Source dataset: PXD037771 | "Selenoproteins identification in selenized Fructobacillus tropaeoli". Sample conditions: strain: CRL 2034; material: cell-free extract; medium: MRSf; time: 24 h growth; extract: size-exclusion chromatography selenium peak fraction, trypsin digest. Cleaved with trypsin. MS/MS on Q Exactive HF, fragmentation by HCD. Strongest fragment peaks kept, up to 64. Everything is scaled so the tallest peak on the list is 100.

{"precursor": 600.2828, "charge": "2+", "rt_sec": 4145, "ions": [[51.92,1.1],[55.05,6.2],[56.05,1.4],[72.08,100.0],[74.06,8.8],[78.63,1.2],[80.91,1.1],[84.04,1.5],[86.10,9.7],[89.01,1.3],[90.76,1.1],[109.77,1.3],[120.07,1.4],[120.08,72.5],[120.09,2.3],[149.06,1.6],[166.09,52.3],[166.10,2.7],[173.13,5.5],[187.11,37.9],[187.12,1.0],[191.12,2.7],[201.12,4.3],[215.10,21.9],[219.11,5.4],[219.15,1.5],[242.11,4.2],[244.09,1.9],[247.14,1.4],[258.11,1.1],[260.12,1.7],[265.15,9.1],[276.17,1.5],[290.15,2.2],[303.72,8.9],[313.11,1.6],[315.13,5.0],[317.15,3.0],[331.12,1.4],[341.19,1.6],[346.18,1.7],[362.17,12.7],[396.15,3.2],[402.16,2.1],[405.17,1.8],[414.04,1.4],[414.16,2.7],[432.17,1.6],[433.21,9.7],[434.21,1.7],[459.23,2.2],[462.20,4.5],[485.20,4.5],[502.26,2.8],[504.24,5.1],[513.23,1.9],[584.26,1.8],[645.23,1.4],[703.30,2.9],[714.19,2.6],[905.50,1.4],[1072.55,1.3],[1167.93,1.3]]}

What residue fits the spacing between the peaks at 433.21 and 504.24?
They sit 71.03 apart, and that matches alanine (A) (residue mass 71.04).

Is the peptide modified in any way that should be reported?
Modifications to report: none.

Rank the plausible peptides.
DVFAAGDSATVF [very high]

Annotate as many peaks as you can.
166.09 -> y1, 265.15 -> y2, 215.10 -> b2, 362.17 -> b3, 433.21 -> b4, 504.24 -> b5, 247.14 -> y2-H2O, 187.11 -> a2, 173.13 -> internal TV-CO, 191.12 -> internal FA-CO, 201.12 -> internal TV, 219.11 -> internal FA, 242.11 -> internal SAT-H2O, 244.09 -> internal AGD, 260.12 -> internal SAT, 290.15 -> internal FAA, 315.13 -> internal AAGD, 331.12 -> internal AGDS, 72.08 -> immonium V, 74.06 -> immonium T, 120.08 -> immonium F

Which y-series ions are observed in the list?
y1 and y2.

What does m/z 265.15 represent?
m/z 265.15, ion y2, the last 2 residues (VF), charge 1+.